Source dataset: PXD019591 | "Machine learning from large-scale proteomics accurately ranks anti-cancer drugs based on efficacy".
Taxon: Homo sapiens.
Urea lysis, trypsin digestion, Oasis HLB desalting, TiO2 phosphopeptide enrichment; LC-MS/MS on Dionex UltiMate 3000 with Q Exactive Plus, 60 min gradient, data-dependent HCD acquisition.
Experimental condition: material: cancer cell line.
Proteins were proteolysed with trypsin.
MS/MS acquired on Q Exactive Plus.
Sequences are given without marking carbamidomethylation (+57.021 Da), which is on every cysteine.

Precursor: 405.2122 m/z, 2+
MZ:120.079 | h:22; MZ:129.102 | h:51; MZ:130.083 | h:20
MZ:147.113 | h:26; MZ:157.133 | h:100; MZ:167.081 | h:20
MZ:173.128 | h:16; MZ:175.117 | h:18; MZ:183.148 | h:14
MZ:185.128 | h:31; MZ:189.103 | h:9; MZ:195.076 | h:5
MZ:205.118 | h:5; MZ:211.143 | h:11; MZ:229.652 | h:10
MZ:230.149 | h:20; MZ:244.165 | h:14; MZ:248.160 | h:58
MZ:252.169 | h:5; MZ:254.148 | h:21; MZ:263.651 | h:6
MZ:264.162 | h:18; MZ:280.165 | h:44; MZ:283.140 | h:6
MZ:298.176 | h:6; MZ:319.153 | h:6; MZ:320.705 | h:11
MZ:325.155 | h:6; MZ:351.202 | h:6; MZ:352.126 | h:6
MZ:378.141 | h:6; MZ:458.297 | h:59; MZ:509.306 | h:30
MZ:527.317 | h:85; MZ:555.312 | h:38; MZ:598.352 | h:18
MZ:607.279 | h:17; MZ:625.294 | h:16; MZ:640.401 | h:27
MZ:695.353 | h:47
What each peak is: 147.113: y(1) | 248.160: y(2) | 458.297: y(4) | 229.652: y(4)++ | 625.294: y(5) | 185.128: b(2) | 352.126: b(3) | 129.102: y(1)-H2O | 230.149: y(2)-H2O | 527.317: y(5)-H3PO4 | 607.279: y(5)-H2O | 264.162: y(5)-H3PO4++ | 598.352: y(6)-H3PO4 | 254.148: b(3)-H3PO4 | 157.133: a(2) | 183.148: internal IP-CO | 211.143: internal IP | 378.141: internal S(+79.97)IP
Top hit: IAS(+79.97)IPTK
Estimated probability: 0.80
Lower-ranked matches: IAS(+79.97)PITK (0.20)